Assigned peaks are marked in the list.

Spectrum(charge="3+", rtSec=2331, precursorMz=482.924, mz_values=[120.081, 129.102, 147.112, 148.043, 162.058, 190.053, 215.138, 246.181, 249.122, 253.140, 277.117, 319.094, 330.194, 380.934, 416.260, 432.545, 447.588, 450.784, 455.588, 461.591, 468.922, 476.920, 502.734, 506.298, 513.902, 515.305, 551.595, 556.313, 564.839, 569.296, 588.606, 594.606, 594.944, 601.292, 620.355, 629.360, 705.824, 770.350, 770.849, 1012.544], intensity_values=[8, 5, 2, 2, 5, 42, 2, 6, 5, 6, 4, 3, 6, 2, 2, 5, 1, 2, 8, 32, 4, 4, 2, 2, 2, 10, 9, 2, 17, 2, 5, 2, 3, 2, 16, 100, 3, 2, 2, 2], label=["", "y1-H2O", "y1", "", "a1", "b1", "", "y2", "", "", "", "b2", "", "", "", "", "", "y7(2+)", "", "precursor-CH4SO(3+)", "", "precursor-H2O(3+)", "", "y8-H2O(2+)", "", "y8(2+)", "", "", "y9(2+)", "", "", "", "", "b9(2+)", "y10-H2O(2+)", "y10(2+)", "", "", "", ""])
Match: [Acetyl]-M[Oxidation]EVEQLRKEVK
Estimated probability: 0.99
PTMs: acetylation on the N-terminus and oxidation on M1; Intensity explained: 73%; Bond coverage: 6 of 10; Protein match: Guanine nucleotide-binding protein G(I)/G(S)/G(O) subunit gamma-11 (GNG11, P61952); Protein positions: 17-27; Organism: Homo sapiens

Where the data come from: This sample is of Homo sapiens origin. Enzyme: trypsin. Fragmentation technique: HCD.